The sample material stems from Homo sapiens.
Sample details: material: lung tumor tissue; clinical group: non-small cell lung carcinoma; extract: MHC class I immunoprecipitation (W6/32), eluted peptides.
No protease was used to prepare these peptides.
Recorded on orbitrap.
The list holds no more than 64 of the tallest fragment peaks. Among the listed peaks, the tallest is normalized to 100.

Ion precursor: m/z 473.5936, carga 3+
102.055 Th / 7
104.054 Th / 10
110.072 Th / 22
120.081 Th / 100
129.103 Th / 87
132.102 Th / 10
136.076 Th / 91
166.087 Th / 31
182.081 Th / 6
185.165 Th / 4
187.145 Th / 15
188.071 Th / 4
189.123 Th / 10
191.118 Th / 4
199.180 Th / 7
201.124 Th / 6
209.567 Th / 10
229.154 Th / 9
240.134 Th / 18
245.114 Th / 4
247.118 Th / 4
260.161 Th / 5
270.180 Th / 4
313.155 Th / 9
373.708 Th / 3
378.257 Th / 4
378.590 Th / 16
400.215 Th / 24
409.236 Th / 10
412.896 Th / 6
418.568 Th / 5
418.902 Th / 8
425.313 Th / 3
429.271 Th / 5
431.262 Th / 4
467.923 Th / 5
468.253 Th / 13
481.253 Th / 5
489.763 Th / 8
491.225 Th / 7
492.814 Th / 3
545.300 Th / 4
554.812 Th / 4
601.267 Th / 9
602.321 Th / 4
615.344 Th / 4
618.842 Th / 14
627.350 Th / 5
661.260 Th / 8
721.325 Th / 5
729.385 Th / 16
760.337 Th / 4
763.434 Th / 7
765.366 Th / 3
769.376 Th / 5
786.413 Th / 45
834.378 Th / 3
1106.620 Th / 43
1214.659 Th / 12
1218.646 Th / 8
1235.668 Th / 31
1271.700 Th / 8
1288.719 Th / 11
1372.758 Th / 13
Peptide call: HRLKNNQSKFF
Estimated probability: 90%
Modifications: none; Mass error: +0.8 ppm; Intensity explained: 31%; Backbone bonds with an ion: 4 of 10; Neutral mass: 1417.759 Da
What each peak is: [(110.072, "Imm-H"), (120.081, "Imm-F"), (166.087, "y1"), (313.155, "y2"), (373.708, "b6-NH3²⁺"), (467.923, "precursor-NH3³⁺"), (481.253, "b8-NH3²⁺"), (489.763, "b8²⁺"), (545.300, "b9-NH3²⁺"), (627.350, "b10²⁺"), (763.434, "b6"), (1106.620, "b9"), (1235.668, "b10-H2O")]